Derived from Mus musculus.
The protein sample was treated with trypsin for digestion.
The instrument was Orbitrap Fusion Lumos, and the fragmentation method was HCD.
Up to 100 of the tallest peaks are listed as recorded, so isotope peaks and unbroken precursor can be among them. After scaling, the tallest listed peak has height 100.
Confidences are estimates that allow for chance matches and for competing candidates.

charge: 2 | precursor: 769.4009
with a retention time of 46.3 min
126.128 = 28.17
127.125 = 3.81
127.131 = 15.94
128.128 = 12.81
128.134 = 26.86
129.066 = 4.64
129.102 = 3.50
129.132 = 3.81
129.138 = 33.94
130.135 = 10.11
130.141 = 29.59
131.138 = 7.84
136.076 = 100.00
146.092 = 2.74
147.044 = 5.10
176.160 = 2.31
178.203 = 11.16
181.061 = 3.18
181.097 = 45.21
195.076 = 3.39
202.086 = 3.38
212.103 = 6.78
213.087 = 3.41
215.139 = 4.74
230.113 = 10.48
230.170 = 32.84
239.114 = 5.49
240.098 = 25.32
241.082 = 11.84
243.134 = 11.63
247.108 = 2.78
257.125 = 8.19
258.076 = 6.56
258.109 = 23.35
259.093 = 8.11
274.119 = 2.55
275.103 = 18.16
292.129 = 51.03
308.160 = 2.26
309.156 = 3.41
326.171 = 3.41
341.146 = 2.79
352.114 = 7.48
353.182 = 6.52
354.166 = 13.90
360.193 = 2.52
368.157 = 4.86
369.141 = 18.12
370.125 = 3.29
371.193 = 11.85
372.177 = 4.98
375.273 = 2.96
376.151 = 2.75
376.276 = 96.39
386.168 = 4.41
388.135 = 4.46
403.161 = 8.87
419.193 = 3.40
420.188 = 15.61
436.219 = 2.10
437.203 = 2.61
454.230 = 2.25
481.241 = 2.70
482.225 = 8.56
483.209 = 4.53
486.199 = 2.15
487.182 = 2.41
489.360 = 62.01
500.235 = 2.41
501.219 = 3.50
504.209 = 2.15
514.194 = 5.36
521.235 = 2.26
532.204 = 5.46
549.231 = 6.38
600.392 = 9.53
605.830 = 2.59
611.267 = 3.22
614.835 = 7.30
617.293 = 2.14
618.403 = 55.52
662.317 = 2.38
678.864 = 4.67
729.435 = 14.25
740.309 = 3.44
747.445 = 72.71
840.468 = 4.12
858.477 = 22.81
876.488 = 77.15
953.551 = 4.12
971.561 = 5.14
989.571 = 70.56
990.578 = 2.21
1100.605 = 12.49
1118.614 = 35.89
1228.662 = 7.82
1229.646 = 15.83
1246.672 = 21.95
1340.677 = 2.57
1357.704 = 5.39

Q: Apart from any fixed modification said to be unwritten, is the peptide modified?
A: Yes, it carries a TMT 6/10/11-plex tag on K10.

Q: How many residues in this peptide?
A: 10 amino acid residues.

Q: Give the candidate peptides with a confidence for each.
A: YQQELEEEIK(+229.16) - 99%

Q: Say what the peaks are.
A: 376.276 y1, 489.360 y2, 618.403 y3, 747.445 y4, 876.488 y5, 989.571 y6, 1118.614 y7, 1246.672 y8, 292.129 b2, 420.188 b3, 549.231 b4, 662.317 b5, 600.392 y3-H2O, 729.435 y4-H2O, 858.477 y5-H2O, 971.561 y6-H2O, 1100.605 y7-H2O, 1228.662 y8-H2O, 1229.646 y8-NH3, 614.835 y8-H2O++, 1357.704 y9-NH3, 678.864 y9-H2O++, 274.119 b2-H2O, 275.103 b2-NH3, 403.161 b3-NH3, 532.204 b4-NH3, 521.235 a4, 215.139 int(EL-CO), 230.113 int(QE-CO), 240.098 int(QE-H2O), 241.082 int(EE-H2O), 243.134 int(EL), 257.125 int(QQ), 258.109 int(QE), 259.093 int(EE), 353.182 int(QEL-H2O), 354.166 int(ELE-H2O), 368.157 int(QQE-H2O), 370.125 int(EEE-H2O), 371.193 int(QEL), 372.177 int(ELE), 386.168 int(QQE), 388.135 int(EEE), 500.235 int(QELE), 501.219 int(ELEE), 136.076 imm(Y), 230.170 whole tag, 126.128 reporter, 127.125 reporter, 127.131 reporter, 128.128 reporter, 128.134 reporter, 129.132 reporter, 129.138 reporter, 130.135 reporter, 130.141 reporter, 131.138 reporter, 990.578 y6 iso1

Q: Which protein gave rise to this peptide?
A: Atlastin-3 (Atl3, Q91YH5), residues 413 to 422.

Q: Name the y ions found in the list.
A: y1, y2, y3, y4, y5, y6, y7 and y8.

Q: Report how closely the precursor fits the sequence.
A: -0.1 ppm, based on a calculated m/z of 769.4010.